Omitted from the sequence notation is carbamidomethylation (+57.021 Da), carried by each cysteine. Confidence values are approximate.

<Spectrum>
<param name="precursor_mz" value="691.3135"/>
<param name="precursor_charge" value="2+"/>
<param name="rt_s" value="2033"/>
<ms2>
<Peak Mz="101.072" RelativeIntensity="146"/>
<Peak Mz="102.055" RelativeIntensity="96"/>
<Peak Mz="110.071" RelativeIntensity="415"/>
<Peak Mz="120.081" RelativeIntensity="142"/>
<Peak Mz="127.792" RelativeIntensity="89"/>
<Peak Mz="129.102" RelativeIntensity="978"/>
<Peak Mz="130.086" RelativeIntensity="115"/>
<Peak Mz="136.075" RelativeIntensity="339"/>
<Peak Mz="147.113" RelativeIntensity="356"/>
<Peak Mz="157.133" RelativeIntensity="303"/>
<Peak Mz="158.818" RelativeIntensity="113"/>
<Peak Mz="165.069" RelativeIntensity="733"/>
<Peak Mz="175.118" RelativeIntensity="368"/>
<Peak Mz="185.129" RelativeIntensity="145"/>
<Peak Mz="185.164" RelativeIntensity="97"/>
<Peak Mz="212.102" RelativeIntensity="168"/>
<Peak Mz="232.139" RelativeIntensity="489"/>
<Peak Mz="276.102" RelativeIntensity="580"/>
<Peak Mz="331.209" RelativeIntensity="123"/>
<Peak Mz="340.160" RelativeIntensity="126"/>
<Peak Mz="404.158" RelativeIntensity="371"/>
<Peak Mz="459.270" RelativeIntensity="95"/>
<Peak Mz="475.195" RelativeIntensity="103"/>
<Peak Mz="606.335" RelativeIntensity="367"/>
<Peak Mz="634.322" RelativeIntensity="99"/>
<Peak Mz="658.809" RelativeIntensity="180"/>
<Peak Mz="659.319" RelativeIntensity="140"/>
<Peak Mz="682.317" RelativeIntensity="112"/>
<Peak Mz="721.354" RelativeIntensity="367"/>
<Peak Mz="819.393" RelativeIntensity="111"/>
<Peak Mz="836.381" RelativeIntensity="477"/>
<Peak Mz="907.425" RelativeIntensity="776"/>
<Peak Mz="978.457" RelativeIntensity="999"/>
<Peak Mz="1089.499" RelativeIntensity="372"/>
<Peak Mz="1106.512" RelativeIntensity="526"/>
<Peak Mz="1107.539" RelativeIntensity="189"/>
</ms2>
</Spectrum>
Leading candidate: M[+15.9949]QQAADDFQVGR
Match confidence: 0.99
Modifications: oxidation on M1 | Molecular formula: C56H88N18O21S | Matched intensity: 60% | Precursor neutral mass: 1380.612 Da
Peak identities:
immonium Q: 101.072
immonium F: 120.081
y1: 175.118
b2-CH4SO: 212.102
y2: 232.139
b2: 276.102
y3: 331.209
b3-CH4SO: 340.160
b3: 404.158
y4: 459.270
b4: 475.195
y5: 606.335
precursor-H2O++: 682.317
y6: 721.354
y7: 836.381
y8: 907.425
y9: 978.457
y10-NH3: 1089.499
y10: 1106.512

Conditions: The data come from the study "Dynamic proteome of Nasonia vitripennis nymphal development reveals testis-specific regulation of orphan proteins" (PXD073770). The biological material was derived from Nasonia vitripennis. Protein digestion was performed with trypsin. Tandem mass spectra were obtained on Q Exactive HF.